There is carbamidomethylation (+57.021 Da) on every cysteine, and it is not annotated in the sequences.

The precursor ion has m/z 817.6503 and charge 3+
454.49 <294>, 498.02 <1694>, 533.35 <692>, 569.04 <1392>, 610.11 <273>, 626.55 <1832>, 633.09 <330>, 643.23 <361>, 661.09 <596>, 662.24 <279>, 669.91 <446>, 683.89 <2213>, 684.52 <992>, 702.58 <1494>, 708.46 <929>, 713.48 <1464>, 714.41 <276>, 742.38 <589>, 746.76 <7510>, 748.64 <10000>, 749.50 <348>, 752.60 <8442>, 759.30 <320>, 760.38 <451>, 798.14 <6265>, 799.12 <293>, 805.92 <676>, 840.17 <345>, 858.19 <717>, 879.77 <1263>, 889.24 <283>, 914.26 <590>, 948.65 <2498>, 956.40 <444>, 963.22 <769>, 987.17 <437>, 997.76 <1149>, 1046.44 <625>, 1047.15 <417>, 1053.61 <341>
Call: DDES[Phospho]S[Phospho]YVEDDAASGHPGALLSR
Estimated confidence: 95%
Modified residues: phosphorylation on S4 and phosphorylation on S5
Molecular formula: C94H145N27O46P2
Error: -0.9 ppm
Cleavages seen: 10 of 21
Measured neutral mass: 2449.929 Da
Order taken from the database: D1-S4, S13-H15, P16-R22
Fragment annotation: 498.02: y10^2, 533.35: y11^2, 569.04: y12^2, 626.55: y13^2, 683.89: y14^2, 713.48: y7, 714.41: y7 isotope, 746.76: y21-H3PO4^3, 748.64: y15^2, 752.60: b14-H3PO4^2, 759.30: b6-H3PO4, 798.14: y16^2, 858.19: b7-H3PO4, 879.77: y17^2, 956.40: b7, 963.22: y18^2, 987.17: b8-H3PO4, 997.76: y19-H3PO4^2

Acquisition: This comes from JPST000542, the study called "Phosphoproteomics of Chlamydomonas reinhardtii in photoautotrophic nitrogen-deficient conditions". Experimental condition: organism: Chlamydomonas reinhardtii; material: cells; genotype: wild type; medium: photoautotrophic, nitrogen-deficient, air with 5% CO2. The proteins were cleaved with trypsin. These spectra were measured on LTQ Orbitrap. Fragment tolerance: 0.5 m/z.